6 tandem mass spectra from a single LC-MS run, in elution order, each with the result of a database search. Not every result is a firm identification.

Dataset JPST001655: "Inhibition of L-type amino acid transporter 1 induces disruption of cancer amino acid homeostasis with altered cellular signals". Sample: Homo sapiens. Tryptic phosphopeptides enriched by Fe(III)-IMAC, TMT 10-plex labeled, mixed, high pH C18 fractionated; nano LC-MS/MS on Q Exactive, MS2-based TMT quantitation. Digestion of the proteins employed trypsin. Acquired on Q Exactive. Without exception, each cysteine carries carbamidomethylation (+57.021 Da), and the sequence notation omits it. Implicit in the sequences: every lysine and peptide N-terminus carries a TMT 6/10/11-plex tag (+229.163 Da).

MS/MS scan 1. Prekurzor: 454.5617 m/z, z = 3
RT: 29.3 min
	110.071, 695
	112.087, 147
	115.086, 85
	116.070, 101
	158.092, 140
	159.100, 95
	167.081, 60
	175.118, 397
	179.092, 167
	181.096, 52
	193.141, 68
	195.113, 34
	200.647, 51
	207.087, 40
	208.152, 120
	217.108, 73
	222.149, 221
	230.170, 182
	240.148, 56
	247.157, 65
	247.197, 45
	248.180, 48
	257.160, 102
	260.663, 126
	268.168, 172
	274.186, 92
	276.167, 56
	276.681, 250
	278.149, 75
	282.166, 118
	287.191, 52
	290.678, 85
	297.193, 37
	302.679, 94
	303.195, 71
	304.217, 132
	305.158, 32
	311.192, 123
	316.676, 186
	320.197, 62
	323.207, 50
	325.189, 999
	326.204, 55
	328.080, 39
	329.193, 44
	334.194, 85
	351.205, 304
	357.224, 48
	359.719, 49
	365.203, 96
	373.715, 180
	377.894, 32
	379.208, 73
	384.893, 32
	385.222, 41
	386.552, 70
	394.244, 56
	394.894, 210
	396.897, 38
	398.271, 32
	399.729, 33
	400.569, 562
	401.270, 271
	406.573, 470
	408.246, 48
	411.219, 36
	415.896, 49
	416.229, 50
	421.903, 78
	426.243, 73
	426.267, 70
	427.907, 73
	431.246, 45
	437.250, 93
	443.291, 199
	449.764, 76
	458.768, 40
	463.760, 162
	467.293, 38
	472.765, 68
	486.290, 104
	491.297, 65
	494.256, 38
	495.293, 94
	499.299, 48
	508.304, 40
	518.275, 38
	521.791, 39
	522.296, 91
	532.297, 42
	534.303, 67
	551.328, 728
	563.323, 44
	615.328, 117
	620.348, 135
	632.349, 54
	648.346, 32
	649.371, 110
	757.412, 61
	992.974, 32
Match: GRHS(ph)PPM(ox)VR
Probability: 99%
Next best: none
PTMs: phosphorylation on S4 and oxidation on M7; Molecular formula: C51[13C]4H94N18[15N]O17PS; Calculated mass: 1360.6638 Da; Precursor error: -0.4 ppm; From protein: Phosphoribosyl pyrophosphate synthase-associated protein 2 (PRPSAP2, O60256); Observed mass: 1360.663 Da; Termini: one end was not made by the enzyme
Assigned peaks: y1 = 175.118 | y2 = 274.186 | y4 = 518.275 | y5 = 615.328 | b1 = 287.191 | b2 = 443.291 | b2++ = 222.149 | b3++ = 290.678 | y1-NH3 = 158.092 | y2-NH3 = 257.160 | y3-CH4SO = 357.224 | y5-CH4SO = 551.328 | b2-NH3 = 426.267 | b3-NH3 = 563.323 | b3-NH3++ = 282.166 | b4-H3PO4 = 649.371 | b4-H3PO4++ = 325.189 | b5-H3PO4++ = 373.715 | precursor-H3PO4+++ = 421.903 | immonium H = 110.071 | immonium R-NH3 = 112.087 | intact tag = 230.170

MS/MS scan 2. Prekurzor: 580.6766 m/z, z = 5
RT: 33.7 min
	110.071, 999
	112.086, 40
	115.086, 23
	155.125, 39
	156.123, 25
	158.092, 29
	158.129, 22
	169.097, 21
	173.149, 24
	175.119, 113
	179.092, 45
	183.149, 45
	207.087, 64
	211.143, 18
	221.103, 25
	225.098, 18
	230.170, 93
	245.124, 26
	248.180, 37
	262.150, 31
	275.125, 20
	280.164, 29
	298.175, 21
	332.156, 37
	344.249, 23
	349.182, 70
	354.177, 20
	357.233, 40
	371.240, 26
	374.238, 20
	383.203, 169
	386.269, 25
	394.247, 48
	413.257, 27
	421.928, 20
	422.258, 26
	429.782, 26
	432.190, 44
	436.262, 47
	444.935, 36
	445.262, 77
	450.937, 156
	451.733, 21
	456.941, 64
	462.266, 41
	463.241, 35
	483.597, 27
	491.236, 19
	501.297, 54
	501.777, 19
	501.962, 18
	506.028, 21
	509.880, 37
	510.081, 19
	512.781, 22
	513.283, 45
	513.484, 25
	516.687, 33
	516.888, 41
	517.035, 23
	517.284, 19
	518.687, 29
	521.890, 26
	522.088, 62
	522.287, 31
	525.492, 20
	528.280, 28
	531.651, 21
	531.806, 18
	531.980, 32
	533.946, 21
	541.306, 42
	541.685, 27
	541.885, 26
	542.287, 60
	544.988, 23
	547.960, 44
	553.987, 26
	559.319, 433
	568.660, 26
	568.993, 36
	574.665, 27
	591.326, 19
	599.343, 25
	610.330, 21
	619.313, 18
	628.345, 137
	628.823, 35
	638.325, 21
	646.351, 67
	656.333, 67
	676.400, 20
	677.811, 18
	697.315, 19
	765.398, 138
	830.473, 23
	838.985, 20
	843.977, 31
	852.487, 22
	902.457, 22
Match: RDKPRS(ph)TS(ph)PAGQHHS(ph)PISSR
Probability: 50%
Next best: RDKPRST(ph)S(ph)PAGQHHS(ph)PISSR (35%); RDKPRS(ph)T(ph)SPAGQHHS(ph)PISSR (10%)
From protein: Zinc finger CCCH domain-containing protein 13 (ZC3H13, Q5T200); Observed mass: 2898.347 Da
Assigned peaks (first sequence): y1 = 175.119 | y2 = 262.150 | y3 = 349.182 | y4 = 462.266 | y5 = 559.319 | y5++ = 280.164 | y7++ = 432.190 | b1 = 386.269 | b2 = 501.297 | b3++ = 429.782 | b5+++ = 371.240 | y1-NH3 = 158.092 | y2-NH3 = 245.124 | y3-NH3 = 332.156 | y5-H2O = 541.306 | y5-NH3 = 542.287 | y6-H3PO4 = 628.345 | y7-H3PO4 = 765.398 | y7-H3PO4++ = 383.203 | y8-H3PO4 = 902.457 | y8-H3PO4++ = 451.733 | internal PA = 169.097 | internal PI-CO = 183.149 | internal PI = 211.143 | internal HH = 275.125 | internal PIS = 298.175 | internal PAGQ = 354.177 | internal PAGQH = 491.236 | immonium H = 110.071 | immonium R-NH3 = 112.086 | intact tag = 230.170

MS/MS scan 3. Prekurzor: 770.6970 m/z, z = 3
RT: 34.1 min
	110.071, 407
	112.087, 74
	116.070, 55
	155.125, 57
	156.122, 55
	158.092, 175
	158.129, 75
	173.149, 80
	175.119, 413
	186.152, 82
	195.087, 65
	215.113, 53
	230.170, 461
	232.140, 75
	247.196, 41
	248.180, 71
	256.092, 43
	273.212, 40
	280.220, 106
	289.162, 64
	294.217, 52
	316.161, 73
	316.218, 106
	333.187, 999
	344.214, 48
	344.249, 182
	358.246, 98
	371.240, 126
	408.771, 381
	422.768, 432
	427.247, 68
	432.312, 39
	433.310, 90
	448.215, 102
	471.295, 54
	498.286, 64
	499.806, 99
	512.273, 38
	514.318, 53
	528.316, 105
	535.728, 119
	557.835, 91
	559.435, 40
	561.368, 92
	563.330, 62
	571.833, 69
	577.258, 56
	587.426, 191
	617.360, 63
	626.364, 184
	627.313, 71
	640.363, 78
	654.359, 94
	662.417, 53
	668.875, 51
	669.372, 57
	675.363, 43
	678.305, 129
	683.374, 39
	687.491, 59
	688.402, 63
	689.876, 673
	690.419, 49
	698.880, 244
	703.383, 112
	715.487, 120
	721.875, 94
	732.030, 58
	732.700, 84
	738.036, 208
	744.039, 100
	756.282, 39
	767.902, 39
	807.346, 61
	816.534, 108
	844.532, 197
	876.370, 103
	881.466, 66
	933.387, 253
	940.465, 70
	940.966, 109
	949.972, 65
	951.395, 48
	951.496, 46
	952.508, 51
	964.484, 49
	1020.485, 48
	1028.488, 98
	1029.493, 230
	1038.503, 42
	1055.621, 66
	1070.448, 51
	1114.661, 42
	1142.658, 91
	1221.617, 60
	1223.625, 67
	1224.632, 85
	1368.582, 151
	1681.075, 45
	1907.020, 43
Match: KQEPGGSHGS(ph)ETEDTGR
Probability: 99%
Next best: none
PTMs: phosphorylation on S10; Molecular formula: C85[13C]8H151N26[15N]2O38P; Calculated mass: 2309.0691 Da; Precursor error: +0.0 ppm; From protein: G patch domain-containing protein 8 (GPATCH8, Q9UKJ3); Observed mass: 2309.069 Da; Termini: one end was not made by the enzyme
Assigned peaks: y1 = 175.119 | y2 = 232.140 | y3 = 333.187 | y4 = 448.215 | y5 = 577.258 | y6 = 678.305 | y7 = 807.346 | b1 = 587.426 | b1++ = 294.217 | b2 = 715.487 | b2++ = 358.246 | b3 = 844.532 | b3++ = 422.768 | b4++ = 471.295 | b5++ = 499.806 | b6 = 1055.621 | b6++ = 528.316 | b7 = 1142.658 | b7++ = 571.833 | b8++ = 640.363 | b9++ = 668.875 | y1-NH3 = 158.092 | y2-NH3 = 215.113 | y3-NH3 = 316.161 | y8-H3PO4 = 876.370 | y9-H3PO4 = 933.387 | y10-H3PO4 = 1070.448 | y10-H3PO4++ = 535.728 | y14-H3PO4 = 1368.582 | b10-H3PO4++ = 703.383 | b11-H3PO4++ = 767.902 | b14-H3PO4++ = 940.465 | a1 = 559.435 | a2 = 687.491 | a3 = 816.534 | a7 = 1114.661 | precursor-H3PO4+++ = 738.036 | internal HG = 195.087 | immonium H = 110.071 | immonium R-NH3 = 112.087 | intact tag = 230.170 | b9++ iso1 = 669.372 | b14-H3PO4++ iso1 = 940.966

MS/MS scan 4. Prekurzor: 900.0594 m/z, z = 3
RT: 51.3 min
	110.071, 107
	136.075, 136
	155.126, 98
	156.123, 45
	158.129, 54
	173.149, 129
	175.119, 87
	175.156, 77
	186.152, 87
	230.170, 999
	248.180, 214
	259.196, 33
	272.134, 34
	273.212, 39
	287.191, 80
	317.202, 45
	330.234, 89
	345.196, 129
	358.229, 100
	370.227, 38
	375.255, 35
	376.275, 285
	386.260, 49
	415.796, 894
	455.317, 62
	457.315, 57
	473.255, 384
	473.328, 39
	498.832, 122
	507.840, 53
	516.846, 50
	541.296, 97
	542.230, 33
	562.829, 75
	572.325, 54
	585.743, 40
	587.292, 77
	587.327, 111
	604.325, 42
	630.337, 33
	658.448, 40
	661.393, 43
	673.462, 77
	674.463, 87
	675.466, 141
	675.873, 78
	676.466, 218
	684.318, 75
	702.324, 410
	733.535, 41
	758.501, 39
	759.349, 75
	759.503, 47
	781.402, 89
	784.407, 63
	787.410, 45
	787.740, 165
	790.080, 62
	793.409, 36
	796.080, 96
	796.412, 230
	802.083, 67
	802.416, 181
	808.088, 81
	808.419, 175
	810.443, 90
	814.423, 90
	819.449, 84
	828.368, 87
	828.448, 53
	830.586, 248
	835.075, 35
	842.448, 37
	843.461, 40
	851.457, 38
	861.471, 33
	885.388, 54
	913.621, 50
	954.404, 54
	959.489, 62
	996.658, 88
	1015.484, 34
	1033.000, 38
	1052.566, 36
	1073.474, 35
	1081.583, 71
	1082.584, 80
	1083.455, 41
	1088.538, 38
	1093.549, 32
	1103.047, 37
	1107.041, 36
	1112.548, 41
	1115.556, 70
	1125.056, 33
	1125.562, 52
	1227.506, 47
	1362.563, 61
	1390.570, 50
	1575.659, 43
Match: GADNDGS(ph)GS(ph)ESGYTT(ph)PKK
Probability: 65%
Next best: GADNDGS(ph)GSES(ph)GYTT(ph)PKK (10%); GADNDGS(ph)GSESGY(ph)TT(ph)PKK (10%)
From protein: FMR1-interacting protein NUFIP2 (NUFIP2, Q7Z417); Observed mass: 2697.156 Da
Assigned peaks (first sequence): y1 = 376.275 | y2 = 733.535 | y3 = 830.586 | y3++ = 415.796 | b1 = 287.191 | b2 = 358.229 | b3 = 473.255 | b4 = 587.292 | b5 = 702.324 | b6 = 759.349 | y4-H3PO4 = 913.621 | y4-H3PO4++ = 457.315 | y5-H3PO4++ = 507.840 | y8-H3PO4++ = 661.393 | b5-H2O = 684.318 | b7-H3PO4 = 828.368 | b8-H3PO4 = 885.388 | a1 = 259.196 | a2 = 330.234 | immonium Y = 136.075 | intact tag = 230.170

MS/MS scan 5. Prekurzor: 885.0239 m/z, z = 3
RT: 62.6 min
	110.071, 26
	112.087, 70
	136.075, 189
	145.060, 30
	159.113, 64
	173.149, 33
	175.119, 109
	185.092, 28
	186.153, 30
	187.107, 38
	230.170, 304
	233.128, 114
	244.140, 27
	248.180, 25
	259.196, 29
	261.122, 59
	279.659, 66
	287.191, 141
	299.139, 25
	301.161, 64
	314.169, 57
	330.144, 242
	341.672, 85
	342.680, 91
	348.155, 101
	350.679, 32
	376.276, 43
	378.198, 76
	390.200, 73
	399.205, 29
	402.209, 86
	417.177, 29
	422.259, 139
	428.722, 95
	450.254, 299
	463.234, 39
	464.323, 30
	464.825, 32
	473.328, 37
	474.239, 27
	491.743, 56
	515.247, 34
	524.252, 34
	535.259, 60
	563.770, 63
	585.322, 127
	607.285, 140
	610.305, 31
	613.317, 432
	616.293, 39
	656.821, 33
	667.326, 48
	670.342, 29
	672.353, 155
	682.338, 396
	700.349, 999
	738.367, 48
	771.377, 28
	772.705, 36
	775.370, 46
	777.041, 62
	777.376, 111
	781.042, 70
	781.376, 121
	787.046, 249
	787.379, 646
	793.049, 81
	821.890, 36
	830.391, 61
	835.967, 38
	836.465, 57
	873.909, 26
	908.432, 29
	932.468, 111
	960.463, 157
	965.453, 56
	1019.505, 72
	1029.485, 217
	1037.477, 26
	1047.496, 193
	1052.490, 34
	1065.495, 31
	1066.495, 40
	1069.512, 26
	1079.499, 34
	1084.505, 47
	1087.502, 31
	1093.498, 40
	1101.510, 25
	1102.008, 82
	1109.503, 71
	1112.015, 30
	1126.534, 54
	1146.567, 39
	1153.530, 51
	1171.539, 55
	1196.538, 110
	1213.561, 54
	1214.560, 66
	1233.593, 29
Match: GYYSPYSVSGS(ph)GSTAGS(ph)RTGS(ph)R
Probability: 40%
Next best: GYYSPYSVSGS(ph)GS(ph)TAGSRTGS(ph)R (20%); GYYSPYSVSGS(ph)GST(ph)AGSRTGS(ph)R (20%); GYYSPYSVS(ph)GS(ph)GSTAGSRTGS(ph)R (5%)
From protein: Plectin (PLEC, Q15149); Observed mass: 2652.050 Da
Assigned peaks (first sequence): y1 = 175.119 | b1 = 287.191 | b2 = 450.254 | b3 = 613.317 | b4 = 700.349 | b6 = 960.463 | b7 = 1047.496 | b8 = 1146.567 | b9 = 1233.593 | y2-H3PO4 = 244.140 | y3-H3PO4 = 301.161 | y4-H3PO4 = 402.209 | y5-H3PO4++ = 279.659 | b4-H2O = 682.338 | b7-H2O = 1029.485 | a1 = 259.196 | a2 = 422.259 | a3 = 585.322 | a4 = 672.353 | a6 = 932.468 | a7 = 1019.505 | internal SG = 145.060 | internal SV-CO = 159.113 | internal SP = 185.092 | internal SV = 187.107 | internal PY-CO = 233.128 | internal PY = 261.122 | internal YSP-H2O = 330.144 | internal YSP = 348.155 | immonium R-NH3 = 112.087 | immonium Y = 136.075 | intact tag = 230.170

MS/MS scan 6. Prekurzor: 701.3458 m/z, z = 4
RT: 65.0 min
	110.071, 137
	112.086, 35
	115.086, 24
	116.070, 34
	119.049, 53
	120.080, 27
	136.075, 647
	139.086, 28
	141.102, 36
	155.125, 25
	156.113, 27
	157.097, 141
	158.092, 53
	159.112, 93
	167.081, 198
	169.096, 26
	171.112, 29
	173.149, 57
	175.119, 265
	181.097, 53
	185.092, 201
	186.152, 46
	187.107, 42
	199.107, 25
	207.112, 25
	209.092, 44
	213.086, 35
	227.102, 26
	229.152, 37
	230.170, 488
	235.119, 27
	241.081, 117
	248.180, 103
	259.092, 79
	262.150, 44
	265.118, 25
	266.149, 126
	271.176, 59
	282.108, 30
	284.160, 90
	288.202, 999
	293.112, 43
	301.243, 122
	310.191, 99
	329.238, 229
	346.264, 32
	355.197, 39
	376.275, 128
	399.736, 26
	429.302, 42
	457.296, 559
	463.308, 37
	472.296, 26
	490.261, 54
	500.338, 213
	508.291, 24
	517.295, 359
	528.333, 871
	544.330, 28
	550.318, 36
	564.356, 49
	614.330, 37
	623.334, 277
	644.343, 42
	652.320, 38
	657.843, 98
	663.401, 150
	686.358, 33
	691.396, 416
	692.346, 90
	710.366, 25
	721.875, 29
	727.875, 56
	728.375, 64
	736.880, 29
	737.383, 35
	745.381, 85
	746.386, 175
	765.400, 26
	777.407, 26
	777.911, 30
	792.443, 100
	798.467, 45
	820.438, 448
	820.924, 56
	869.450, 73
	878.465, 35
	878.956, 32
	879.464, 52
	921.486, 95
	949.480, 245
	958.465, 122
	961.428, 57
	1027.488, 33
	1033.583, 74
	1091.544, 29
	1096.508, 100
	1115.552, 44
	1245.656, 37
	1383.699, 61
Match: VQAYEEPSVAS(ph)SPN(deam)GKESDLR
Probability: 90%
Next best: none
PTMs: phosphorylation on S11 and deamidation on N14; Molecular formula: C111[13C]8H191N28[15N]2O45P; Calculated mass: 2801.3526 Da; Precursor error: +0.5 ppm; From protein: Ribonucleases P/MRP protein subunit POP1 (POP1, Q99575); Observed mass: 2801.354 Da
Assigned peaks: y1 = 175.119 | y2 = 288.202 | y4 = 490.261 | y7 = 1033.583 | y7++ = 517.295 | y9 = 1245.656 | y9++ = 623.334 | b1 = 329.238 | b2 = 457.296 | b3 = 528.333 | b4 = 691.396 | b5 = 820.438 | b6 = 949.480 | y1-NH3 = 158.092 | y2-NH3 = 271.176 | y7-H2O++ = 508.291 | y9-H2O++ = 614.330 | y10-H2O++ = 657.843 | y12-H3PO4++ = 736.880 | b8-H2O = 1115.552 | a1 = 301.243 | a2 = 429.302 | a3 = 500.338 | a4 = 663.401 | a5 = 792.443 | a6 = 921.486 | internal PS-CO = 157.097 | internal SV-CO = 159.112 | internal PS-H2O = 167.081 | internal SV-H2O = 169.096 | internal VA = 171.112 | internal PS = 185.092 | internal SV = 187.107 | internal EP-CO = 199.107 | internal EP-H2O = 209.092 | internal PN(deam) = 213.086 | internal EP = 227.102 | internal EE-H2O = 241.081 | internal EE = 259.092 | internal YE-CO = 265.118 | internal PSV-H2O = 266.149 | internal PSV = 284.160 | internal YE = 293.112 | internal PSVA = 355.197 | internal GKE = 544.330 | immonium R-NH3 = 112.086 | immonium Y = 136.075 | intact tag = 230.170 | y12-H3PO4++ iso1 = 737.383